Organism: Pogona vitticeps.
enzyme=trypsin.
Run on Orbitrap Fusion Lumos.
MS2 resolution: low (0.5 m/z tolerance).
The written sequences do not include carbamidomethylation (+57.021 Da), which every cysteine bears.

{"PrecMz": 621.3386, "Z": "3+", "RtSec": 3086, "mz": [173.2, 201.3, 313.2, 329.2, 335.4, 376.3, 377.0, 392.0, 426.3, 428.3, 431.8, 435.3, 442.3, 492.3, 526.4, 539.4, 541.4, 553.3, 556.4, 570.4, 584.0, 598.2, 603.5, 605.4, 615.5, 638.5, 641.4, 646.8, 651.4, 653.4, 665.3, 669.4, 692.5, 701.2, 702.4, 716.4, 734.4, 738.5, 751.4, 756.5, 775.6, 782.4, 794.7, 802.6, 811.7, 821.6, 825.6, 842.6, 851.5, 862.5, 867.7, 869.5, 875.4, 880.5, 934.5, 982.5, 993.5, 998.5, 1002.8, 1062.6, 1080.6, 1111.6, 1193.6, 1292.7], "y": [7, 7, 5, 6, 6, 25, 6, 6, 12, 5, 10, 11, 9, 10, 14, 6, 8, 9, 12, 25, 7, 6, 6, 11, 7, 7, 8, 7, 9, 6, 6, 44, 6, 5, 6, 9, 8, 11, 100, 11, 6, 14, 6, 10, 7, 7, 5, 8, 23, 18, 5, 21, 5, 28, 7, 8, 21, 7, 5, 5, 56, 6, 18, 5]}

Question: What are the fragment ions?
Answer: [(751.4, "y6"), (1080.6, "y9"), (880.5, "y7"), (376.3, "y6++"), (570.4, "b5"), (851.5, "b8-H2O"), (869.5, "b8"), (993.5, "y8"), (1193.6, "y10"), (862.5, "y7-H2O"), (782.4, "b7"), (526.4, "y4"), (556.4, "b10++"), (435.3, "b8++"), (492.3, "b9++ or b13+++"), (431.8, "y11+++ or y7-H2O++"), (442.3, "b4"), (651.4, "b6-H2O"), (553.3, "b5-NH3"), (734.4, "y6-NH3"), (641.4, "a6"), (982.5, "b9"), (646.8, "y11++"), (775.6, "y13++"), (1111.6, "b10"), (1062.6, "y9-H2O"), (313.2, "b3"), (1292.7, "y11")]

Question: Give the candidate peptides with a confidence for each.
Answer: {"(+42.01)-AKAEQVLSLEPQHELK": "secure"}

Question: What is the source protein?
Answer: Vesicle-associated membrane protein-associated protein B/C (VAPB, A0ABM5G5I6), residues 2 to 17.

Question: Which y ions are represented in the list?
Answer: y4, y6, y7, y8, y9, y10, y11 and y13.

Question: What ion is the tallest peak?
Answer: m/z 751.4 corresponds to y6, i.e. the last 6 residues (PQHELK), charge 1+.

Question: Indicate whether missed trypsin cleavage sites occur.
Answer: The number of missed sites is 1: after K2.